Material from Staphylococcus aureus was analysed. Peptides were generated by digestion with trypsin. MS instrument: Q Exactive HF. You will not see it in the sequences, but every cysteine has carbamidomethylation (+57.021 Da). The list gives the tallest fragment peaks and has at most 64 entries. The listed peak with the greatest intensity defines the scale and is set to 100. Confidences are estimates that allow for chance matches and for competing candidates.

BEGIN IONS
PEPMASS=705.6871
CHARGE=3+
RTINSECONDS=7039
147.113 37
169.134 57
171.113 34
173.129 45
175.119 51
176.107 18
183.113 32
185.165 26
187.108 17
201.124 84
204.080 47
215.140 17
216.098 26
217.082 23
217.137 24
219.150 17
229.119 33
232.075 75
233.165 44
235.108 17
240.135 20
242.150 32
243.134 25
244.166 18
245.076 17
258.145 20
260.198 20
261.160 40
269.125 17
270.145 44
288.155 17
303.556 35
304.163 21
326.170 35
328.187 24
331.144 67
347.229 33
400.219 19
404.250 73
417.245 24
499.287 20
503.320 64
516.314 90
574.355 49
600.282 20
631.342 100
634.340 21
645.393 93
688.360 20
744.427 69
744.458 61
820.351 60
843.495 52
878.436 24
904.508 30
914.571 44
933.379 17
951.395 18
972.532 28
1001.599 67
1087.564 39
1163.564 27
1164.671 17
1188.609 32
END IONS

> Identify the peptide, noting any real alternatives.
#1 CAVSSLSDMYSGIVAAVGSLK - 99%

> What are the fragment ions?
m/z 147.113: y1
m/z 204.080: a2
m/z 232.075: b2
m/z 240.135: internal AVS-18
m/z 242.150: internal VAA
m/z 258.145: internal AVS
m/z 260.198: y2
m/z 331.144: b3
m/z 347.229: y3
m/z 404.250: y4
m/z 503.320: y5
m/z 574.355: y6
m/z 600.282: b6-18
m/z 645.393: y7
m/z 744.458: y8
m/z 820.351: b8
m/z 914.571: y10
m/z 933.379: b9-18
m/z 951.395: b9
m/z 1001.599: y11
m/z 1164.671: y12
Likely interfering peptide: ISSIEASQLTDEVIDVLER/3 at m/z 706.37, with y1 175.119, b2 201.124, b3 288.155, y2 304.163, y3 417.245, y4 516.314, y5 631.342, y6 744.427, y7 843.495, y8 972.532, y9 1087.564, y10 1188.609